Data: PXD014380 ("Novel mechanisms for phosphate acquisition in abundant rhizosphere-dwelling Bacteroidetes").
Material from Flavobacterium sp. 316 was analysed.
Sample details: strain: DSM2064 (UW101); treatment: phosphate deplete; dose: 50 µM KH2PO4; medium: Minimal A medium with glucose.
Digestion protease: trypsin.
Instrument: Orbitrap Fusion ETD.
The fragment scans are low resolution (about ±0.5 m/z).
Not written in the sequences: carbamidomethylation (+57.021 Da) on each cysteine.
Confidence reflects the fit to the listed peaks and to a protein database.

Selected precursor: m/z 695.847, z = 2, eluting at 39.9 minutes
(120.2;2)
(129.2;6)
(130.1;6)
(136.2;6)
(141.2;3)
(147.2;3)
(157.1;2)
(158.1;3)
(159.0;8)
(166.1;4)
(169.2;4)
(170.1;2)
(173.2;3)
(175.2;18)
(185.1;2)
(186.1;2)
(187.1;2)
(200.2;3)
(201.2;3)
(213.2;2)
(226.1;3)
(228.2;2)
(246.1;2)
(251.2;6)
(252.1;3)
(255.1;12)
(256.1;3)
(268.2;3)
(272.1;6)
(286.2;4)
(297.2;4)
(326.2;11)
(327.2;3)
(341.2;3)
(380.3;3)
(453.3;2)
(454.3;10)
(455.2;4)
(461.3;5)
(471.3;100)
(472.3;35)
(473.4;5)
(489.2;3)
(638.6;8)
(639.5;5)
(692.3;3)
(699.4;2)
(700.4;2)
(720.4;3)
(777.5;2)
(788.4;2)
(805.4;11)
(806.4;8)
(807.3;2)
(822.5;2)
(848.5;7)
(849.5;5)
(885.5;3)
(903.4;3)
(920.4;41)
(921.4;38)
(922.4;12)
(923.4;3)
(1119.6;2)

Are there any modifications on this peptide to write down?
Modifications to report: none.

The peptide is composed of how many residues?
11 residues in total.

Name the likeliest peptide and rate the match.
DRAYWLDPAQR
Match confidence: confident, 99%

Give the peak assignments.
Y immonium: 136.2
y(1)-18: 157.1
y(1)-17: 158.1
W immonium: 159.0
y(1): 175.2
b(2)-17: 255.1
b(2): 272.1
y(2)-17: 286.2
b(3)-17: 326.2
y(4)-18: 453.3
y(4)-17: 454.3
y(4)-17 M+1: 455.2
y(4): 471.3
y(4) M+1: 472.3
b(4)-17: 489.2
b(5): 692.3
y(6): 699.4
b(6)-17: 788.4
b(6): 805.4
y(7): 885.5
b(7)-17: 903.4
b(7): 920.4
y(9): 1119.6

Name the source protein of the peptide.
Protein GldJ (NU08_1154, A0A444W400, Flavobacterium anhuiense), residues 518 to 528; it is shared, with other genes numbering 1.

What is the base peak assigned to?
Ion y(4) is the peak at m/z 471.3: the last 4 residues (PAQR), charge 1+.